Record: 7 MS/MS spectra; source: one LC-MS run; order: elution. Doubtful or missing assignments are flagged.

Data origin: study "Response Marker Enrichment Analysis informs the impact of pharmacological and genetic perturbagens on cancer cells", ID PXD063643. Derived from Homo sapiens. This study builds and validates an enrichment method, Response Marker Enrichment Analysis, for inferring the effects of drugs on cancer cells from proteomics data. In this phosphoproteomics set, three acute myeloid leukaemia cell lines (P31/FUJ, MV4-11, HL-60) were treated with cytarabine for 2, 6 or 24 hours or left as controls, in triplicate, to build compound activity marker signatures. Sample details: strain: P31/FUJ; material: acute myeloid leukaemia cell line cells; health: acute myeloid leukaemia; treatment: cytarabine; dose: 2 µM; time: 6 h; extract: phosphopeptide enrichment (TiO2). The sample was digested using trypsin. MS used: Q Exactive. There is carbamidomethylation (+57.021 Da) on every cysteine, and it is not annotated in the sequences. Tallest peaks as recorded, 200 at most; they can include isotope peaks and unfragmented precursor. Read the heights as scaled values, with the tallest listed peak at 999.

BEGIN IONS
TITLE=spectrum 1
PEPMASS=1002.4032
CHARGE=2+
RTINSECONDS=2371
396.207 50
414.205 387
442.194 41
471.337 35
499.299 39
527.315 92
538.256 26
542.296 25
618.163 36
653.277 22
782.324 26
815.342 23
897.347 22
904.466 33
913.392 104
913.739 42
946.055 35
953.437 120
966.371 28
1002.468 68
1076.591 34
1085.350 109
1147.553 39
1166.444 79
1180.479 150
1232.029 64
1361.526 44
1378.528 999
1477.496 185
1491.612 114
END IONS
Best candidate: IYHLPDAES[Phospho]DEDEDFK isolated at M+1
Estimated probability: 80%
Could also be: -
Fragment matches:
b3-H2O: 396.207
y4: 538.256
y5: 653.277
y6: 782.324
y7: 897.347
y8-H3PO4: 966.371
y10-H3PO4: 1166.444
y12-H3PO4: 1378.528
y13-H3PO4: 1491.612

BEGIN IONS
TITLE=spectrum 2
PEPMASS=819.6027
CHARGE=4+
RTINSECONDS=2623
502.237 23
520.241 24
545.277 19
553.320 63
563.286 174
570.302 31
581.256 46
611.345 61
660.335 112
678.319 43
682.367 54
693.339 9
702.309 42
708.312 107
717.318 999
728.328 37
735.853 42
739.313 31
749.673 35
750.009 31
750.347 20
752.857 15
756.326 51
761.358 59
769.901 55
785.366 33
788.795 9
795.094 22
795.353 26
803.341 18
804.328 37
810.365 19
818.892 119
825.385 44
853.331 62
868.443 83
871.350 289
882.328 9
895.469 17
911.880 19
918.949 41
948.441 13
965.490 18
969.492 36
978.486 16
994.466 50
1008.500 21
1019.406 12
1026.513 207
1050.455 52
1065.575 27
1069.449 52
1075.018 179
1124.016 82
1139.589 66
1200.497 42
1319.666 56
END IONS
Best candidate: AVQQHQHGYDS[Phospho]DEEVDSELGTWEHQLR isolated at M+2
Estimated probability: 65%
Could also be: AVQQHQHGY[Phospho]DSDEEVDSELGTWEHQLR isolated at M+2 - 20%
The doubt is over which residue is modified.
Species: Homo sapiens
Fragment matches (first sequence):
y4: 553.320
y9++: 570.302
y5: 682.367
y12++: 735.853
b13-H3PO4++: 739.313
y6: 868.443
y7: 969.492
y8-H2O: 1008.500
y8: 1026.513
y9: 1139.589

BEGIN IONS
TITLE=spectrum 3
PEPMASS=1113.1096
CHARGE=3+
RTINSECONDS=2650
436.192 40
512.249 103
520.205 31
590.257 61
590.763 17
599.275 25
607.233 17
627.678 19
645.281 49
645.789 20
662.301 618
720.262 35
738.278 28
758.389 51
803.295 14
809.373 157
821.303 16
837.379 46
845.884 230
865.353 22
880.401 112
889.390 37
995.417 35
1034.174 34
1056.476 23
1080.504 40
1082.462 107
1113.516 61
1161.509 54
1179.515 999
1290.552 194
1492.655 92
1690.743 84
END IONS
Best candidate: TDSFSSM[Oxidation]TS[Phospho]DSDTTSPTGQQPSDAFPEDSSK isolated at M+1
Estimated probability: 15%
Could also be: TDS[Phospho]FSSM[Oxidation]TSDSDTTSPTGQQPSDAFPEDSSK isolated at M+1 - 10%; TDSFSSM[Oxidation]TSDS[Phospho]DTTSPTGQQPSDAFPEDSSK isolated at M+1 - 10%; TDSFS[Phospho]SM[Oxidation]TSDSDTTSPTGQQPSDAFPEDSSK isolated at M+1 - 10%
The doubt is over which residue is modified.
Fragment matches (first sequence):
int PTGQQ: 512.249
b5-H2O: 520.205
y11++: 590.257
y11++ isotope: 590.763
b6-H2O: 607.233
y6-NH3: 645.281
y6: 662.301
y7: 809.373
y16-NH3++: 837.379
y16++: 845.884
y8: 880.401
y17++: 889.390
y9: 995.417
y10: 1082.462
y11-H2O: 1161.509
y11: 1179.515
y12-NH3: 1290.552
y14: 1492.655
y16: 1690.743

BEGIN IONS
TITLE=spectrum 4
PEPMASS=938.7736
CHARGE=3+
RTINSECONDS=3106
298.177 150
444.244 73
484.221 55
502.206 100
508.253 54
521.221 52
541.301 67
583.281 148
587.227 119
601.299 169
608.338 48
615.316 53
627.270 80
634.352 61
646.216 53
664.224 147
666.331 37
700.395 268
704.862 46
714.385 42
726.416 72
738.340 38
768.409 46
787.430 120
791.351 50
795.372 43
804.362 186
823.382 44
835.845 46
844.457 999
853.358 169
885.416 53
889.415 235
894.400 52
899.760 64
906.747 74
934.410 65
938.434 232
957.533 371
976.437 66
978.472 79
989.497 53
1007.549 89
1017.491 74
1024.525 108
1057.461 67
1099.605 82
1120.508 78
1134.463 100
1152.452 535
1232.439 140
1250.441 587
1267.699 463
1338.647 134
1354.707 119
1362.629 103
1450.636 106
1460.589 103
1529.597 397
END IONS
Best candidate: T[Phospho]EN[Deamidated]GTCPSPPQPLSPAAALGSGSAAAVPK
Estimated probability: 85%
Could also be: -
Mods: phosphorylation on T1 and deamidation on N3 | Mass error: +1.7 ppm | Species: Homo sapiens
Fragment matches:
int PLS: 298.177
y13-H2O++: 541.301
y15++: 634.352
b6-H3PO4: 646.216
y8: 700.395
y9: 787.430
y10: 844.457
y11: 957.533
y13: 1099.605
b11-H3PO4: 1152.452
b11-H2O: 1232.439
b11: 1250.441
y15: 1267.699
y16: 1354.707
b13: 1460.589
b14-H2O: 1529.597

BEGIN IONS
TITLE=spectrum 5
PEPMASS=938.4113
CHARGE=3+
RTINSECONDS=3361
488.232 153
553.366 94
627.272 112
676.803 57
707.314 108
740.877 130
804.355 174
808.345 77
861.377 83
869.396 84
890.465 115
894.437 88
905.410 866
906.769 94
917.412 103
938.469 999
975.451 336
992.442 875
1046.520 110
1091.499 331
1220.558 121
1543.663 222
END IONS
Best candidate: TQT[Phospho]PQLHFLDTDDEVSPTSWGDSR isolated at M+1
Estimated probability: 60%
Could also be: T[Phospho]QTPQLHFLDTDDEVSPTSWGDSR isolated at M+1 - 20%; TQTPQLHFLDT[Phospho]DDEVSPTSWGDSR isolated at M+1 - 10%
The doubt is over which residue is modified.
Species: Homo sapiens
Fragment matches (first sequence):
y6: 707.314
y7: 808.345
y8: 905.410
y9: 992.442
y10: 1091.499
y11: 1220.558

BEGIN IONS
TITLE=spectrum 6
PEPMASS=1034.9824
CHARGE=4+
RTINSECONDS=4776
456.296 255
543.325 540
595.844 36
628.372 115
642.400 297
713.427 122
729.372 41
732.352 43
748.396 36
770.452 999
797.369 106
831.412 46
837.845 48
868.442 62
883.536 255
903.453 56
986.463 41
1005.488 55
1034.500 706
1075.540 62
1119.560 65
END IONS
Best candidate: AGSSSLTQVTDLAPSLHDLDNIFDNS[Phospho]DDDELGAVSPALR isolated at M+1
Estimated probability: 20%
Could also be: AGSSSLTQVTDLAPS[Phospho]LHDLDNIFDNSDDDELGAVSPALR isolated at M+1 - 20%; AGSSSLTQVT[Phospho]DLAPSLHDLDNIFDNSDDDELGAVSPALR isolated at M+1 - 10%
The doubt is over which residue is modified.
Fragment matches (first sequence):
y4: 456.296
y5: 543.325
y6: 642.400
y7: 713.427
b8: 732.352
y8: 770.452
b9: 831.412
y9: 883.536

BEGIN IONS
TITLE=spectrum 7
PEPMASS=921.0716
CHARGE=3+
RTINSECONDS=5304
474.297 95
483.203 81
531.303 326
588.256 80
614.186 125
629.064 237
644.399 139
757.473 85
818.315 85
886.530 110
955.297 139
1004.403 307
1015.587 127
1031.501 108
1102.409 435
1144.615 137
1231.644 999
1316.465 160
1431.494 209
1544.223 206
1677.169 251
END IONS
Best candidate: PS[Phospho]FSDPEDFVDDVSEEELLGDVLK
Estimated probability: 60%
Could also be: PSFS[Phospho]DPEDFVDDVSEEELLGDVLK - 40%
The doubt is over which residue is modified.
Species: Homo sapiens
Fragment matches (first sequence):
y4: 474.297
b5: 614.186
y6: 644.399
y7: 757.473
y8: 886.530
b8: 955.297
b9-H3PO4: 1004.403
y9: 1015.587
y10: 1144.615
y11: 1231.644
b11: 1316.465
b12: 1431.494